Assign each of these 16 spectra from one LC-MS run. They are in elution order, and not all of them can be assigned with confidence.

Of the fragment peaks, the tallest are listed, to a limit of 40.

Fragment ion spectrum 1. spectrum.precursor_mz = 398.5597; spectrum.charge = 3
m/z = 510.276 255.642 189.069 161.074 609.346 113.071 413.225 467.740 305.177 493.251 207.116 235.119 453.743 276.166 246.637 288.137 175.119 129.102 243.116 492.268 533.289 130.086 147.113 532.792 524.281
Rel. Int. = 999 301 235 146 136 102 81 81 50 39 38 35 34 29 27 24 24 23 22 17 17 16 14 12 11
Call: LYRDRTEIK (90%)
Formula: C52H88N16O16
Precursor error: +0.7 ppm
Share of listed intensity explained: 6%
Organism: Akkermansia muciniphila
Marked peaks: y1 = 147.113 | b7^2 = 467.740 | b8^2 = 524.281 | y1-H2O = 129.102 | y1-NH3 = 130.086
Further peaks fit a co-eluting peptide: GMVPHTR (2+), giving y1 = 175.119 | b2 = 189.069 | y2 = 276.166 | b3 = 288.137 | y3 = 413.225 | y4 = 510.276 | y5 = 609.346

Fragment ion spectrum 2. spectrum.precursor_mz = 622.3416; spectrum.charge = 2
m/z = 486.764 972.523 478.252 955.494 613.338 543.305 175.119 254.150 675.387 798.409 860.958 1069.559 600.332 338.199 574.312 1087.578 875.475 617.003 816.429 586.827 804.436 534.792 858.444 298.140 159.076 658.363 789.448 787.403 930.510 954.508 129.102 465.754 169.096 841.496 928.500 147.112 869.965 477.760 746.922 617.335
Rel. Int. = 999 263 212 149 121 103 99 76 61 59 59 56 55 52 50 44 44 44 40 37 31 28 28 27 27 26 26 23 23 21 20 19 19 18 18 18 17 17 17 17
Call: ASIPAETTAARR (99%)
Formula: C51H90N18O18
Precursor error: +0.5 ppm
Share of listed intensity explained: 82%
Organism: Akkermansia muciniphila
Marked peaks: y1 = 175.119 | y6 = 675.387 | y6^2 = 338.199 | y7 = 804.436 | y8 = 875.475 | y9 = 972.523 | y9^2 = 486.764 | y10^2 = 543.305 | y11^2 = 586.827 | b2 = 159.076 | b11 = 1069.559 | y6-NH3 = 658.363 | y7-NH3 = 787.403 | y8-NH3 = 858.444 | y9-H2O = 954.508 | y9-NH3 = 955.494 | y9-H2O^2 = 477.760 | y9-NH3^2 = 478.252 | y10-NH3^2 = 534.792 | b3-H2O = 254.150 | precursor-H2O^2 = 613.338 | int(PA) = 169.096 | int(PAE) = 298.140

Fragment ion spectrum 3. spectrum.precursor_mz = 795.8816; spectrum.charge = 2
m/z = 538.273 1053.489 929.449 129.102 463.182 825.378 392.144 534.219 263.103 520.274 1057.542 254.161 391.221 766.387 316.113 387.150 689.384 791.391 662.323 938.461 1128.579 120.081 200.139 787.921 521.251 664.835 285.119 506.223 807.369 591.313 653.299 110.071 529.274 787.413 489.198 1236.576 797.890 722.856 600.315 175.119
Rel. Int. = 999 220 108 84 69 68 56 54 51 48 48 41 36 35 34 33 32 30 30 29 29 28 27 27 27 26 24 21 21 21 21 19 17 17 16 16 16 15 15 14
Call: FDEAAKYIDPRHE (99%)
Formula: C71H103N19O23
Precursor error: +0.8 ppm
Share of listed intensity explained: 87%
Organism: Akkermansia muciniphila
Marked peaks: y2 = 285.119 | y4 = 538.273 | y5 = 653.299 | y6 = 766.387 | y7 = 929.449 | y8 = 1057.542 | y8^2 = 529.274 | y9 = 1128.579 | y10^2 = 600.315 | y11^2 = 664.835 | b2 = 263.103 | b3 = 392.144 | b4 = 463.182 | b5 = 534.219 | b7 = 825.378 | b8 = 938.461 | b9 = 1053.489 | y4-NH3 = 521.251 | y8-H2O^2 = 520.274 | b7-H2O = 807.369 | a5 = 506.223 | int(AK) = 200.139 | int(PR) = 254.161 | int(DEA) = 316.113 | int(DEAA) = 387.150 | int(PRH) = 391.221 | imm(H) = 110.071 | imm(F) = 120.081

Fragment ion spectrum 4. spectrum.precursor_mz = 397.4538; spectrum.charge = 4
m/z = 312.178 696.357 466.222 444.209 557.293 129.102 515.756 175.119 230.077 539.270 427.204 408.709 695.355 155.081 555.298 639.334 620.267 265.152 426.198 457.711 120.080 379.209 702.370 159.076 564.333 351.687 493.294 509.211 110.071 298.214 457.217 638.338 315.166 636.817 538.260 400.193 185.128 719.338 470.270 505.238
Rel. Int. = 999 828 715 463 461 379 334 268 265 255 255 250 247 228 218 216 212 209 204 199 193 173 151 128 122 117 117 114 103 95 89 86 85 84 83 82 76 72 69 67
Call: DAKEIVDNFKDHR (99%)
Formula: C68H107N21O23
Precursor error: +0.8 ppm
Share of listed intensity explained: 64%
Organism: Akkermansia muciniphila
Marked peaks: y1 = 175.119 | y2 = 312.178 | y3 = 427.204 | y4 = 555.298 | y5 = 702.370 | y5^2 = 351.687 | y6^2 = 408.709 | y7^2 = 466.222 | y8^2 = 515.756 | y10^2 = 636.817 | b3 = 315.166 | b4 = 444.209 | b5 = 557.293 | y6-NH3^2 = 400.193 | y7-H2O^2 = 457.217 | y7-NH3^2 = 457.711 | b4-H2O = 426.198 | b6-NH3 = 639.334 | a2 = 159.076 | int(DN) = 230.077 | int(DNFK) = 505.238 | imm(H) = 110.071 | imm(F) = 120.080

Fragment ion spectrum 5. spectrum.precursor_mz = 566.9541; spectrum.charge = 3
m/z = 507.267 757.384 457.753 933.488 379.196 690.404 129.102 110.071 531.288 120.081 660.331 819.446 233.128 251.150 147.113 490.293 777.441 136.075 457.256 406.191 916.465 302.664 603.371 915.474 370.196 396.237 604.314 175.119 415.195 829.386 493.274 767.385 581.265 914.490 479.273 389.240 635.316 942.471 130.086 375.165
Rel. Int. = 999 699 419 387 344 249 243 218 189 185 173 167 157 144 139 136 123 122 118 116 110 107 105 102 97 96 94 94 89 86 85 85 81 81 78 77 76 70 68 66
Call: ADKEHFTLPEQVER (90%)
Formula: C74H115N21O25
Precursor error: +1.9 ppm
Share of listed intensity explained: 33%
Organism: Akkermansia muciniphila
Marked peaks: y1 = 175.119 | y4 = 531.288 | y5 = 660.331 | y6 = 757.384 | y6^2 = 379.196 | b5 = 581.265 | b7 = 829.386 | b7^2 = 415.195 | b8 = 942.471 | b7-H2O^2 = 406.191 | imm(H) = 110.071 | imm(F) = 120.081

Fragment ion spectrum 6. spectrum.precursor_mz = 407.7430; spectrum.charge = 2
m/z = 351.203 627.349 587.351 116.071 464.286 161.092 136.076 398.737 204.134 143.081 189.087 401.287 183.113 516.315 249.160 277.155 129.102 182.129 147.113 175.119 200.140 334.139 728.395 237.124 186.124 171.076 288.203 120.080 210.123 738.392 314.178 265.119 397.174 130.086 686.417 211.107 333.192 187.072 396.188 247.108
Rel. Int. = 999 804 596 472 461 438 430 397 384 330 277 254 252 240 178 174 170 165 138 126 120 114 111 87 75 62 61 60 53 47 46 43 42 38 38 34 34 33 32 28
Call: QVADLLR (99%)
Formula: C35H63N11O11
Precursor error: +0.7 ppm
Share of listed intensity explained: 24%
Marked peaks: y1 = 175.119 | y2 = 288.203 | y3 = 401.287 | y4 = 516.315 | y5 = 587.351 | y6 = 686.417 | b2-H2O = 210.123 | b2-NH3 = 211.107 | b4-H2O = 396.188 | b4-NH3 = 397.174 | a2 = 200.140 | precursor-H2O^2 = 398.737
Further peaks fit a co-eluting peptide: STYIFGK (2+), giving y1 = 147.113 | b2 = 189.087 | y2 = 204.134 | y3 = 351.203 | y4 = 464.286 | y5 = 627.349 | y6 = 728.395

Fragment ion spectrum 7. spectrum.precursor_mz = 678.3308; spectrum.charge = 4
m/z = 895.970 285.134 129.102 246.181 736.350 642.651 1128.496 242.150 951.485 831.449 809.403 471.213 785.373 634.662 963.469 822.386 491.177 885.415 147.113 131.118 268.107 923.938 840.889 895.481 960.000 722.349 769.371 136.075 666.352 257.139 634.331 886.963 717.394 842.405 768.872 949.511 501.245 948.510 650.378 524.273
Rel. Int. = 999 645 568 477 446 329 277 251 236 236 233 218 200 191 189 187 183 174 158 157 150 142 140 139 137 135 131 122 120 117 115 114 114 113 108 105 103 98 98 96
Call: FHWAKDPQSRPADFYKPDYDVK (90%)
Formula: C127H176N32O35
Precursor error: -1.3 ppm
Share of listed intensity explained: 56%
Organism: Akkermansia muciniphila
Marked peaks: y1 = 147.113 | y2 = 246.181 | y4 = 524.273 | y6 = 736.350 | y16^2 = 963.469 | y16^3 = 642.651 | y20^3 = 809.403 | b2 = 285.134 | b3 = 471.213 | b6 = 785.373 | b13^2 = 768.872 | b14^2 = 842.405 | b15^2 = 923.938 | b20^3 = 822.386 | y1-H2O = 129.102 | a2 = 257.139 | int(PDYD) = 491.177 | int(WAKD) = 501.245 | int(PADFYK) = 722.349 | imm(Y) = 136.075 | b13^2 13C = 769.371

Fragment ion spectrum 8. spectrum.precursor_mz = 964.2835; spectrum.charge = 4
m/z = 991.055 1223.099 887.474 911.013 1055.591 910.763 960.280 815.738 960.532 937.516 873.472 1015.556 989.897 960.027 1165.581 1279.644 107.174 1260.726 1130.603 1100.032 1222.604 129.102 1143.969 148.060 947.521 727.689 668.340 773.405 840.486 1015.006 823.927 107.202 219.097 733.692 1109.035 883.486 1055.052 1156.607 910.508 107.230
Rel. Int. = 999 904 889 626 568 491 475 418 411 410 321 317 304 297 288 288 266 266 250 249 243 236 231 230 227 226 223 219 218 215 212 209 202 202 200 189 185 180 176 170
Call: TNPLHKWKDSQPLTVKPSSLPQKLDKPALGPNYR (60%)
Marked peaks: y8 = 887.474 | y9 = 1015.556 | y10 = 1130.603 | y18^2 = 991.055 | y23^3 = 840.486 | y32^4 = 910.508 | b11^2 = 668.340 | b13^2 = 773.405 | b14^2 = 823.927 | b15^2 = 873.472 | b16^2 = 937.516 | b26^3 = 989.897 | precursor-NH3^4 = 960.027 | y32^4 13C = 910.763 | y32^4 13C2 = 911.013 | precursor-NH3^4 13C = 960.280 | precursor-NH3^4 13C2 = 960.532

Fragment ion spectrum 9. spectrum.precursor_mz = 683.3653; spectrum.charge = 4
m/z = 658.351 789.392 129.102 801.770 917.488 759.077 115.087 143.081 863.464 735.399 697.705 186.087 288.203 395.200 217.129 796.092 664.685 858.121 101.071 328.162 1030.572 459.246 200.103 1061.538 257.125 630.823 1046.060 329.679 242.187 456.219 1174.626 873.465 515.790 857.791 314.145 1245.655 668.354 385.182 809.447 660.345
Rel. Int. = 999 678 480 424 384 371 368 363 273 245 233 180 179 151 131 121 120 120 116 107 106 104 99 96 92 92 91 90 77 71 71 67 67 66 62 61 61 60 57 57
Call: AAGQQAIVSNREAGYALIKMPSGEIR (90%)
Formula: C117H196N36O37S
Precursor error: +1.4 ppm
Share of listed intensity explained: 80%
Organism: Akkermansia muciniphila
Marked peaks: y2 = 288.203 | y6 = 658.351 | y6^2 = 329.679 | y7 = 789.392 | y7^2 = 395.200 | y8 = 917.488 | y8^2 = 459.246 | y9 = 1030.572 | y9^2 = 515.790 | y18^3 = 664.685 | y19^2 = 1046.060 | y19^3 = 697.705 | y20^3 = 735.399 | y21^3 = 759.077 | y22^3 = 801.770 | y24^3 = 863.464 | b2 = 143.081 | b3 = 200.103 | b4 = 328.162 | b5 = 456.219 | a2 = 115.087 | int(GQ) = 186.087 | int(IK) = 242.187 | int(QQ) = 257.125 | int(GQQ) = 314.145 | int(AGQQ) = 385.182 | imm(Q) = 101.071

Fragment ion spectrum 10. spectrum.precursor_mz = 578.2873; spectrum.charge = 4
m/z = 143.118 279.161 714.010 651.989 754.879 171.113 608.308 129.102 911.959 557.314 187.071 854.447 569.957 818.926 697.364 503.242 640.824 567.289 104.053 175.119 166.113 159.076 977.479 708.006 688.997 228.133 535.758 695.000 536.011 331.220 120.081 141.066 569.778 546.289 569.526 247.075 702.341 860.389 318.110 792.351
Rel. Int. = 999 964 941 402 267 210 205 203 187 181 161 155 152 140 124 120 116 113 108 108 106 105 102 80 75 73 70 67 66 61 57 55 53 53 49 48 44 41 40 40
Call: GLGEMDAKDLFKTTMDPERR (99%)
Formula: C97H160N28O33S2
Precursor error: +2.5 ppm
Share of listed intensity explained: 89%
Organism: Akkermansia muciniphila
Marked peaks: y1 = 175.119 | y2 = 331.220 | y2^2 = 166.113 | y4 = 557.314 | y4^2 = 279.161 | y8^2 = 503.242 | y9^2 = 567.289 | y10^2 = 640.824 | y11^2 = 697.364 | y12^2 = 754.879 | y13^2 = 818.926 | y13^3 = 546.289 | y14^2 = 854.447 | y15^2 = 911.959 | y15^3 = 608.308 | y16^2 = 977.479 | y16^3 = 651.989 | y17^3 = 695.000 | y18^3 = 714.010 | y18^4 = 535.758 | b2 = 171.113 | b3 = 228.133 | a2 = 143.118 | int(GE-CO) = 159.076 | int(GE) = 187.071 | int(MD) = 247.075 | int(GEM) = 318.110 | imm(M) = 104.053 | imm(F) = 120.081 | y18^4 13C = 536.011

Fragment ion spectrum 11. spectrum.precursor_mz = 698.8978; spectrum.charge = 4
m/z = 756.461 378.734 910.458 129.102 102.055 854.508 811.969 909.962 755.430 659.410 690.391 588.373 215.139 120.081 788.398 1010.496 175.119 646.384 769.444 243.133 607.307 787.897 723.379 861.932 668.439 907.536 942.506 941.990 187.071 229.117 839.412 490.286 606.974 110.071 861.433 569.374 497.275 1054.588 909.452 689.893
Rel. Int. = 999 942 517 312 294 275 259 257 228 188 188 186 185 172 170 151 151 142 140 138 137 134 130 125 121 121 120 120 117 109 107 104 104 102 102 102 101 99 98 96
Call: VKVEIVGEPEKTSLLLDGEPAGTAVLK (90%)
Formula: C125H214N30O41
Precursor error: +1.4 ppm
Share of listed intensity explained: 59%
Organism: Akkermansia muciniphila
Marked peaks: y6 = 588.373 | y7 = 659.410 | y8 = 756.461 | y8^2 = 378.734 | b5 = 569.374 | b6 = 668.439 | b8 = 854.508 | b14^2 = 755.430 | b15^2 = 811.969 | y1-H2O = 129.102 | y14-NH3^2 = 690.391 | b13-H2O^2 = 689.893 | int(GE) = 187.071 | int(EI-CO) = 215.139 | int(VE) = 229.117 | int(EI) = 243.133 | int(PAGTAV) = 497.275 | imm(E) = 102.055

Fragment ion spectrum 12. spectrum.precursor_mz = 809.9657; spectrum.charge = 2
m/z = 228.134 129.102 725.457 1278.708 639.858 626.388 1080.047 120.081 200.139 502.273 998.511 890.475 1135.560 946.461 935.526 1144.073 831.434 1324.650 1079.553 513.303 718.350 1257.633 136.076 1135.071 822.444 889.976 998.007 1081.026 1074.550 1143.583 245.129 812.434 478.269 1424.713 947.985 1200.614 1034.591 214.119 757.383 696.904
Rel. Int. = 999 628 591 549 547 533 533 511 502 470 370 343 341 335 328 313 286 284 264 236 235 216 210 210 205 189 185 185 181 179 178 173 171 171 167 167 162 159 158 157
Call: LNLPFVIEKSPYAK (90%)
Formula: C78H123N17O20
Precursor error: +2.4 ppm
Share of listed intensity explained: 38%
Organism: Akkermansia muciniphila
Marked peaks: y4 = 478.269 | y7 = 822.444 | y8 = 935.526 | y9 = 1034.591 | y11 = 1278.708 | y11^2 = 639.858 | b2 = 228.134 | y1-H2O = 129.102 | a2 = 200.139 | imm(F) = 120.081 | imm(Y) = 136.076
Further peaks fit a co-eluting peptide: VLKDAVVVSSGDDFVNIQYTDGVAKVSYKDLTDAQQR (5+), giving y4 = 502.273 | b6 = 626.388 | y6 = 718.350 | b7 = 725.457 | y7 = 831.434 | y8 = 946.461 | y9 = 1074.550 | y11 = 1324.650

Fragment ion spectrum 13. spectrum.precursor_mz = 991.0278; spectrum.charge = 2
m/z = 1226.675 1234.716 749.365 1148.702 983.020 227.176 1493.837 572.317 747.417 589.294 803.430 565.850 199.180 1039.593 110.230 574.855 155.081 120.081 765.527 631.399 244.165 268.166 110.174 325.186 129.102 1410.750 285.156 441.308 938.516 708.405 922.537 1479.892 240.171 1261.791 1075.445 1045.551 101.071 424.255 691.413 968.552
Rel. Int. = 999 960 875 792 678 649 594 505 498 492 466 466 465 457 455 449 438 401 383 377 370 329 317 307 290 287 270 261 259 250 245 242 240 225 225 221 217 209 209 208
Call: RGIEIGPVDMLIDSNVPR (60%)
Marked peaks: y5 = 572.317

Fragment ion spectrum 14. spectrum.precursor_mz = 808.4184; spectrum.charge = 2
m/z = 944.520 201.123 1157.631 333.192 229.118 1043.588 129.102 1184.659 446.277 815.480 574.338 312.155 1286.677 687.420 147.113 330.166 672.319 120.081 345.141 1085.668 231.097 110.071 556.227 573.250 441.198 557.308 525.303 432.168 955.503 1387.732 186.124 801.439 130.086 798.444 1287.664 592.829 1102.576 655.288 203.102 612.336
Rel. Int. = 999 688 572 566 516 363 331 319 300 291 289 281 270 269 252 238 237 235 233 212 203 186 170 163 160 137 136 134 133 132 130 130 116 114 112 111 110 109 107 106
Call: DLTENVEQLQIWK (99%)
Formula: C72H114N18O24
Precursor error: -1.9 ppm
Share of listed intensity explained: 80%
Organism: Akkermansia muciniphila
Marked peaks: y1 = 147.113 | y2 = 333.192 | y3 = 446.277 | y4 = 574.338 | y5 = 687.420 | y6 = 815.480 | y7 = 944.520 | y8 = 1043.588 | y9 = 1157.631 | y10 = 1286.677 | y11 = 1387.732 | b2 = 229.118 | b3 = 330.166 | b5 = 573.250 | b6 = 672.319 | y1-H2O = 129.102 | y1-NH3 = 130.086 | y4-NH3 = 557.308 | y6-NH3 = 798.444 | b3-H2O = 312.155 | b4-H2O = 441.198 | b5-NH3 = 556.227 | b6-NH3 = 655.288 | a2 = 201.123 | int(TE-CO) = 203.102 | int(TE) = 231.097 | int(TEN) = 345.141

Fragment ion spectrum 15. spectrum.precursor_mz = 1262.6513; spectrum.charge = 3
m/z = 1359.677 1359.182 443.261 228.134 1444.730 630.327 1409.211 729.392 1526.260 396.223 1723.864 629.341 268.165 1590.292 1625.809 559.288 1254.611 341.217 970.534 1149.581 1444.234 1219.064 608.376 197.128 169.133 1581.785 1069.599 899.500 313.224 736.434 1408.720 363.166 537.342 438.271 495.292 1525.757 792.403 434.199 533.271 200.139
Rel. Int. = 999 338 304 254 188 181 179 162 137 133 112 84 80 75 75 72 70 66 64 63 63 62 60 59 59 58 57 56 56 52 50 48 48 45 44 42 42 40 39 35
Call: AGVLPVAQYAVPIAGTDVTYEDLSMRYLYWPQAK (90%)
Formula: C176H265N41O50S
Precursor error: +3.9 ppm
Share of listed intensity explained: 78%
Organism: Akkermansia muciniphila
Marked peaks: y4 = 443.261 | y5 = 629.341 | y6 = 792.403 | y23^2 = 1359.182 | y25^2 = 1444.234 | y26^2 = 1525.757 | b3 = 228.134 | b4 = 341.217 | b5 = 438.271 | b6 = 537.342 | b7 = 608.376 | b8 = 736.434 | b9 = 899.500 | b10 = 970.534 | b11 = 1069.599 | a3 = 200.139 | a4 = 313.224 | int(PV-CO) = 169.133 | int(PV) = 197.128 | int(PVA) = 268.165 | int(AQY) = 363.166 | int(PVAQ) = 396.223 | int(PVAQY) = 559.288 | int(PVAQYA) = 630.327 | y23^2 13C = 1359.677 | y25^2 13C = 1444.730 | y26^2 13C = 1526.260

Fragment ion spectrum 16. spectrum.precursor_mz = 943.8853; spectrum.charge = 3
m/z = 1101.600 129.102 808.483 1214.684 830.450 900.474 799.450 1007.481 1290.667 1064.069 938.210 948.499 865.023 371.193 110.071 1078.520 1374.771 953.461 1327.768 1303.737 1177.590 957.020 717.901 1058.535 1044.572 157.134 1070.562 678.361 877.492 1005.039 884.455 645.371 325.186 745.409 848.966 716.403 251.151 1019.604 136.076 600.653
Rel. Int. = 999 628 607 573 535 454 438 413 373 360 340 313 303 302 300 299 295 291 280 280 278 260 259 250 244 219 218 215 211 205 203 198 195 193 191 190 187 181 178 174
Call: AIGELPPRDQLLAKLLGTINAAGSALAR (90%)
Formula: C125H217N37O37
Precursor error: +3.7 ppm
Share of listed intensity explained: 42%
Organism: Akkermansia muciniphila
Marked peaks: y7 = 645.371 | y8 = 716.403 | y9 = 830.450 | y11 = 1044.572 | y12 = 1101.600 | y13 = 1214.684 | y14 = 1327.768 | b4 = 371.193 | b12 = 1303.737 | b13 = 1374.771 | b15^2 = 808.483 | b16^2 = 865.023 | a2 = 157.134 | precursor-NH3^3 = 938.210

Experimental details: Source organism: Akkermansia muciniphila ATCC BAA-835. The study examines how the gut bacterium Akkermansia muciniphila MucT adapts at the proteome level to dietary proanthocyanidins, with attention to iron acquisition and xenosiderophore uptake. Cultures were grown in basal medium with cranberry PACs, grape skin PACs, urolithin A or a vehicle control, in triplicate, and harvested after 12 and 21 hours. Recorded for this sample: strain: MucT (ATCC BAA-835); material: cells; medium: basal medium; treatment: vehicle control; time: 21 h. Protein digestion was performed with trypsin. Fragment spectra were generated by HCD and measured on Orbitrap Exploris 480.